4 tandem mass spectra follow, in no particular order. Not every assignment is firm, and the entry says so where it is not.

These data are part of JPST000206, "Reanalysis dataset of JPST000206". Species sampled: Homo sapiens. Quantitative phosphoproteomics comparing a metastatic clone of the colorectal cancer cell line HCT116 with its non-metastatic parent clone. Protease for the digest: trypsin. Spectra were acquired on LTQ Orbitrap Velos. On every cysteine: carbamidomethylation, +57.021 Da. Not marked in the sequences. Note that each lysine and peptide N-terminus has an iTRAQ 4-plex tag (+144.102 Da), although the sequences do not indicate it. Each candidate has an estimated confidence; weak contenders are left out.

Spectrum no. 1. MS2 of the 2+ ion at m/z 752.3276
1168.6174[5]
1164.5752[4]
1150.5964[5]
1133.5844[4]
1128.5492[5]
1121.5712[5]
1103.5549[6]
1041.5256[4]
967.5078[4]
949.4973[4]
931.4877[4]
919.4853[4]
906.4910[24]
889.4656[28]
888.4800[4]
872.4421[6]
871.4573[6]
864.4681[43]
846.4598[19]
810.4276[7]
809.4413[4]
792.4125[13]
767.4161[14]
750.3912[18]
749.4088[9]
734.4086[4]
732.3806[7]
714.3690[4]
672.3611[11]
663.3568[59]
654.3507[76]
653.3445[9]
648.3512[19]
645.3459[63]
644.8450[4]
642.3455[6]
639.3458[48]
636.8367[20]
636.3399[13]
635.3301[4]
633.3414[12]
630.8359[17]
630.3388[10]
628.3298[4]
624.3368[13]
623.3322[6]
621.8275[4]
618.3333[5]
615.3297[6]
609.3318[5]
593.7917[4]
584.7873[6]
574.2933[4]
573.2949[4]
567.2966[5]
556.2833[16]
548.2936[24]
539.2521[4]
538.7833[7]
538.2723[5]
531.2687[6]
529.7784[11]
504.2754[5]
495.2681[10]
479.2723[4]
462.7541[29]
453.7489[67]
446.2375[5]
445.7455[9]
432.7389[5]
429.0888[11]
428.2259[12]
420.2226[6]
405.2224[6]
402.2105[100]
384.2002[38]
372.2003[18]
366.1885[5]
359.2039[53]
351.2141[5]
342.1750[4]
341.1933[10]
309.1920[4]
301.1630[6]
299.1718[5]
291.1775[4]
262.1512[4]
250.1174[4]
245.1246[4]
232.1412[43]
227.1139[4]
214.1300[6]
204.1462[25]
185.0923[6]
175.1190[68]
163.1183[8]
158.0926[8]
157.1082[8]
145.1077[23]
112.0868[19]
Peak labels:
- 175.1190: y1
- 262.1512: y2
- 359.2039: y3
- 232.1412: b1
- 157.1082: y1-H2O
- 158.0926: y1-NH3
- 245.1246: y2-NH3
- 341.1933: y3-H2O
- 342.1750: y3-NH3
- 428.2259: y4-H3PO4
- 556.2833: y5-H3PO4
- 809.4413: y7-H3PO4
- 405.2224: y7-H3PO4++
- 906.4910: y8-H3PO4
- 453.7489: y8-H3PO4++
- 301.1630: b2-H2O
- 402.2105: b3-H3PO4
- 204.1462: a1
- 291.1775: a2
- 351.2141: int. PPR
- 479.2723: int. PPRQ
- 112.0868: immonium R-NH3
- 145.1077: whole tag
ID: SST(+79.97)PPRQS(+79.97)PSR 0.75; or SS(+79.97)TPPRQS(+79.97)PSR 0.20
Positional isomers that this scan does not fully resolve.
Protein match: Serine/arginine repetitive matrix protein 2 (SRRM2, Q9UQ35)

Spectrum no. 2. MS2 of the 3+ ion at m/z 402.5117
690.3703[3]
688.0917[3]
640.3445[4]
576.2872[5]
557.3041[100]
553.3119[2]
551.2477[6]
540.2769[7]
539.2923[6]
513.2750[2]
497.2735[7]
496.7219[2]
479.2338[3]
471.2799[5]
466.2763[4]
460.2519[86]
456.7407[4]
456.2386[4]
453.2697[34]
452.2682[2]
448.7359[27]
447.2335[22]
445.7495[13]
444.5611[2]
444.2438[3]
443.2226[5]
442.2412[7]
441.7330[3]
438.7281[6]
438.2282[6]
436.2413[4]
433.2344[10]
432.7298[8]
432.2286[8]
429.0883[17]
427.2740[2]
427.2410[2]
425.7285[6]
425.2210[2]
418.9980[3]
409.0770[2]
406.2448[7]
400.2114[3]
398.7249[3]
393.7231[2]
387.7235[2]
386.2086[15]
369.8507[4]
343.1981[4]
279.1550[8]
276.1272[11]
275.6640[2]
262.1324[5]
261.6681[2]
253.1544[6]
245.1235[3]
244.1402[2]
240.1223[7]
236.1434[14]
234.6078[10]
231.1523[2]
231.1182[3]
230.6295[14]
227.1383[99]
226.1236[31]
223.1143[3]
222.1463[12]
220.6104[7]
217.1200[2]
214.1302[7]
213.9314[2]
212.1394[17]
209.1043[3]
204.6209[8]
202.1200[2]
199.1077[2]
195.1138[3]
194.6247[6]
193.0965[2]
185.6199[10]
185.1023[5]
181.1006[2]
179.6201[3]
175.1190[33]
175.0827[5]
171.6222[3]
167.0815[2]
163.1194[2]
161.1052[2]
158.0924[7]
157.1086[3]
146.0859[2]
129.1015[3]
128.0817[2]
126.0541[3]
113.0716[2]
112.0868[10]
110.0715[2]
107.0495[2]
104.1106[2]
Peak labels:
- 175.1190: y1
- 460.2519: y4
- 230.6295: y4++
- 557.3041: y5
- 279.1550: y5++
- 234.6078: b2++
- 157.1086: y1-H2O
- 158.0924: y1-NH3
- 244.1402: y2-H2O
- 245.1235: y2-NH3
- 442.2412: y4-H2O
- 443.2226: y4-NH3
- 539.2923: y5-H2O
- 540.2769: y5-NH3
- 640.3445: y6-H3PO4
- 398.7249: y7-H3PO4++
- 185.6199: b2-H3PO4++
- 551.2477: b3-H3PO4
- 276.1272: b3-H3PO4++
- 369.8507: parent-H3PO4+++
- 112.0868: immonium R-NH3
ID: S(+79.97)RT(+79.97)PPTSR 0.99
Backbone bonds with an ion: 4 of 7
Protein match: Serine/arginine repetitive matrix protein 2 (SRRM2, Q9UQ35)

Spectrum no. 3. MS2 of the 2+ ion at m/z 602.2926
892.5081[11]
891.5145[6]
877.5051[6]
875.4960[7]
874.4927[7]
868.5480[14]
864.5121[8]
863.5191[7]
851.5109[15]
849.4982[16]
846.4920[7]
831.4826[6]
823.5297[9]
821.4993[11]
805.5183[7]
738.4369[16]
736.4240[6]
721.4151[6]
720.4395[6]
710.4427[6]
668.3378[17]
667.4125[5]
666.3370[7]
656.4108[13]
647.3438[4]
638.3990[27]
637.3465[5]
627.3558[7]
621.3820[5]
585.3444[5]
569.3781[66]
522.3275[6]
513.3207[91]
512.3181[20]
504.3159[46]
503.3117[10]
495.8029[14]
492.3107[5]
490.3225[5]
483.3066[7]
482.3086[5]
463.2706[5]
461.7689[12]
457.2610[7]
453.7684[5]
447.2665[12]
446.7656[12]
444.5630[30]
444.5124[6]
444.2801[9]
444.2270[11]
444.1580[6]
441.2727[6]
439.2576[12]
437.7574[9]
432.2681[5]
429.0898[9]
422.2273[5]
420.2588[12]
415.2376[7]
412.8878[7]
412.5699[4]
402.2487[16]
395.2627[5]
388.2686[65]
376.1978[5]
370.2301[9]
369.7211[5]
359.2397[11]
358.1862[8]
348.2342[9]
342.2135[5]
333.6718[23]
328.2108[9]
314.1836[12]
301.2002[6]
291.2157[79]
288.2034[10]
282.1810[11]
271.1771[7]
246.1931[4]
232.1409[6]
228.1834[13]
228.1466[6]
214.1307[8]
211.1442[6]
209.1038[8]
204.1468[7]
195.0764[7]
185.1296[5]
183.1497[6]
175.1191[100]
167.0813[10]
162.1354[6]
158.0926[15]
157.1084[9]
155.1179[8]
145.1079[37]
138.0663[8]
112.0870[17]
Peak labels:
- 175.1191: y1
- 288.2034: y2
- 359.2397: y3
- 569.3781: y5
- 157.1084: y1-H2O
- 158.0926: y1-NH3
- 271.1771: y2-NH3
- 342.2135: y3-NH3
- 638.3990: y6-H3PO4
- 370.2301: b2-H3PO4
- 112.0870: immonium R-NH3
- 145.1079: whole tag
ID: S(+79.97)RS(+79.97)PLAIR 0.99
Backbone bonds with an ion: 4 of 7
Protein match: Serine/arginine repetitive matrix protein 2 (SRRM2, Q9UQ35)

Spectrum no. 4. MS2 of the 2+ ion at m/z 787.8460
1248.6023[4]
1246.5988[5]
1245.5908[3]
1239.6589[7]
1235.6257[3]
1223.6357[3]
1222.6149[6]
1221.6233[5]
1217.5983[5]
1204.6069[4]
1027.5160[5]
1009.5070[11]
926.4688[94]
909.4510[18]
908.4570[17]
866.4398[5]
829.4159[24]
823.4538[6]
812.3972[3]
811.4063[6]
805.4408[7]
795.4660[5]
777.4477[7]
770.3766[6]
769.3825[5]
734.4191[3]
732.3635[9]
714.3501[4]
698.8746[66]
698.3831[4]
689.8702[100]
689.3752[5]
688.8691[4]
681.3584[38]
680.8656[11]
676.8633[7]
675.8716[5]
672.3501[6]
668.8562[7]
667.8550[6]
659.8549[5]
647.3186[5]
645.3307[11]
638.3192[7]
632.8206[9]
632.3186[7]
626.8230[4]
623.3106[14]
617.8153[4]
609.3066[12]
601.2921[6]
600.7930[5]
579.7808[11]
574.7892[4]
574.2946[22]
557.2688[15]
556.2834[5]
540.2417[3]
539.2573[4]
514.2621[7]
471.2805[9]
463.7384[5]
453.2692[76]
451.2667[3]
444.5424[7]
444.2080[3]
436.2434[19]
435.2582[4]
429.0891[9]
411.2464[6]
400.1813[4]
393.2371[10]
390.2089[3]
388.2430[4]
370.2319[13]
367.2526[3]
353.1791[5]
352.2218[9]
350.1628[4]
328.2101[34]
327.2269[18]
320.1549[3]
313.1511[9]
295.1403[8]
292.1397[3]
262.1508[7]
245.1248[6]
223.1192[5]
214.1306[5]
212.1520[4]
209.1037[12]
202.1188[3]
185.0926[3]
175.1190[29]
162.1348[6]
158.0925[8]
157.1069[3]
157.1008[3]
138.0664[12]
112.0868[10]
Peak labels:
- 175.1190: y1
- 262.1508: y2
- 390.2089: y3
- 574.2946: y5
- 645.3307: y6
- 732.3635: y7
- 829.4159: y8
- 926.4688: y9
- 463.7384: y9++
- 157.1069: y1-H2O
- 158.0925: y1-NH3
- 245.1248: y2-NH3
- 556.2834: y5-H2O
- 557.2688: y5-NH3
- 714.3501: y7-H2O
- 811.4063: y8-H2O
- 812.3972: y8-NH3
- 908.4570: y9-H2O
- 1009.5070: y10-H3PO4
- 370.2319: b2-H3PO4
- 295.1403: int. PSQ-H2O
- 313.1511: int. PSQ
- 353.1791: int. PPSA
- 400.1813: int. PSQS
- 112.0868: immonium R-NH3
ID: S(+79.97)RT(+79.97)PPSAPSQSR 0.99
Backbone bonds with an ion: 8 of 11
Protein match: Serine/arginine repetitive matrix protein 2 (SRRM2, Q9UQ35)